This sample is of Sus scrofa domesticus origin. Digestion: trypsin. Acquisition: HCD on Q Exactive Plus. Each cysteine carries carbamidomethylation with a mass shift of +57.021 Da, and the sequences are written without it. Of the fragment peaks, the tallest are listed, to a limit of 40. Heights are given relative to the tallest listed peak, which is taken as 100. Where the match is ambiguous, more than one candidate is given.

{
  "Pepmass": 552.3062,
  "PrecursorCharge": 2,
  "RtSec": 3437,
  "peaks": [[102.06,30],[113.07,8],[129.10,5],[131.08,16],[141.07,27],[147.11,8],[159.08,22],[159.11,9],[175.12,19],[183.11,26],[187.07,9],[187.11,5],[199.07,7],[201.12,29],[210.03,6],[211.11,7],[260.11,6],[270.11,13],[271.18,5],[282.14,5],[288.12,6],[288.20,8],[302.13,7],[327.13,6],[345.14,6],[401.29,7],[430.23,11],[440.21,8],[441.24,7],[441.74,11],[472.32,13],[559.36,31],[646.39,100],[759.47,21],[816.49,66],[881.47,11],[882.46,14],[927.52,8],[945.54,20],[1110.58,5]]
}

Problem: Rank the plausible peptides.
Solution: GTEGLSSALLR - 0.99

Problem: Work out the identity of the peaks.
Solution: immonium E 102.06, a2 131.08, b2-H2O 141.07, b2 159.08, y1 175.12, int LS-H2O 183.11, int EG 187.07, int LS 201.12, b3-H2O 270.11, y2-NH3 271.18, b3 288.12, y2 288.20, b4-H2O 327.13, b4 345.14, y3 401.29, b5-H2O 440.21, y4 472.32, y5 559.36, y6 646.39, y7 759.47, y8 816.49, y9-H2O 927.52, y9 945.54

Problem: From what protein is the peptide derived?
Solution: Succinate-semialdehyde dehydrogenase (A0A8D1H8T6), residues 50 to 60; the same sequence is also encoded elsewhere (other genes: 41).

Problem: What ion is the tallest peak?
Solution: Peak m/z 646.39 -> y6: the last 6 residues (SSALLR), charge 1+.

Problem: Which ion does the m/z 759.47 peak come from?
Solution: m/z 759.47 is labelled y7, which refers to the last 7 residues (LSSALLR), charge 1+.

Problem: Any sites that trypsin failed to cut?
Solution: No site was missed.